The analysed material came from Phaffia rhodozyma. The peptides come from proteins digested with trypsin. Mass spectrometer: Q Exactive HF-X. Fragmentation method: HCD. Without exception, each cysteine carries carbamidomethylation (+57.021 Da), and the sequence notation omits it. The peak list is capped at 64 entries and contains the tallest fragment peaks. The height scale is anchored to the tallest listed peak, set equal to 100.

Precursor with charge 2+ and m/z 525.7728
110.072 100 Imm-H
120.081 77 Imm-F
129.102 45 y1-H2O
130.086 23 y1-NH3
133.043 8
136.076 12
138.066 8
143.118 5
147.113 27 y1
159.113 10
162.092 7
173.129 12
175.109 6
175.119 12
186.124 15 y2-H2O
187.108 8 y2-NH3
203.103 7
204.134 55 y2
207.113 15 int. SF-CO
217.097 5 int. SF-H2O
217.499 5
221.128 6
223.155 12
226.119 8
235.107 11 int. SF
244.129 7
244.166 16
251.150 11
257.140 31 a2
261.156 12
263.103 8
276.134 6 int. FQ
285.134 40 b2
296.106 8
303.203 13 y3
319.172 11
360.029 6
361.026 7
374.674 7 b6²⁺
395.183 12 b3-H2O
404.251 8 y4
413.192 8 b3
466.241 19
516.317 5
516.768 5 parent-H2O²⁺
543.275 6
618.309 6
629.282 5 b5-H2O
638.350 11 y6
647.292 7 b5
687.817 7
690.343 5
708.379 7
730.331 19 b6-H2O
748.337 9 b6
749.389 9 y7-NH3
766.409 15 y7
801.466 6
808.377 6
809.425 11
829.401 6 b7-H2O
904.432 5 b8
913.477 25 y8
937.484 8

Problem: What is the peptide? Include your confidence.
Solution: HFQSFTVGK
Certainty: 0.99
Competing matches: -